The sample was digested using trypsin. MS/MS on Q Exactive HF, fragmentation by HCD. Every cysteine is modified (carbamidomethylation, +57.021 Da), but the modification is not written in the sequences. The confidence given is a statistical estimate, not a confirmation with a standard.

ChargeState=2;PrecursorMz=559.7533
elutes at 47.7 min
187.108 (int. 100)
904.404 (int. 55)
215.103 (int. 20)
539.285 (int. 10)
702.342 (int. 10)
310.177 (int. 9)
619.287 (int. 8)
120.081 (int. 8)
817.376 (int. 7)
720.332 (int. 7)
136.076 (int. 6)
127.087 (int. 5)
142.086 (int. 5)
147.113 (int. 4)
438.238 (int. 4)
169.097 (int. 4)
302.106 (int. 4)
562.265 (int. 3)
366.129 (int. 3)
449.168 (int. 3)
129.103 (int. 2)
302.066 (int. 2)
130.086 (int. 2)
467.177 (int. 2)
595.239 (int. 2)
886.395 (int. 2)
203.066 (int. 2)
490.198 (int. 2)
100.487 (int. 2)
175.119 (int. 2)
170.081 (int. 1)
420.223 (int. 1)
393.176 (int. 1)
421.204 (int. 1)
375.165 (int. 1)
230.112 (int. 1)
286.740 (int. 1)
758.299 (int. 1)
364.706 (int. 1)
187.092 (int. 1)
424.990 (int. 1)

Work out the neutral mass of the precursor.
1117.492 Da; that is (m/z − 1.00728) times 2.

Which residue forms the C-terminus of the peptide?
Lysine (K)

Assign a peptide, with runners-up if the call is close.
DVSDYTQYK, probability 0.99

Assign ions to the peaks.
a2 at 187.108 | y7 at 904.404 | b2 at 215.103 | y4 at 539.285 | y5 at 702.342 | y2 at 310.177 | y6 at 817.376 | Y immonium at 136.076 | y1 at 147.113 | y3 at 438.238 | SDY internal at 366.129 | y1-18 at 129.103 | y1-17 at 130.086 | SDYT internal at 467.177 | y7-18 at 886.395 | SD internal at 203.066 | y3-18 at 420.223 | YTQ internal at 393.176 | y3-17 at 421.204 | YTQ-18 internal at 375.165 | TQ internal at 230.112

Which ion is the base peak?
m/z 187.108 corresponds to a2, i.e. the first 2 residues (DV), charge 1+, minus CO.

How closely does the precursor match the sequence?
The error is -0.6 ppm relative to the theoretical m/z of 559.7537.

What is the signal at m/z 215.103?
The ion observed at m/z 215.103 is b2. It represents the first 2 residues (DV), charge 1+.

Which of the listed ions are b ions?
b2.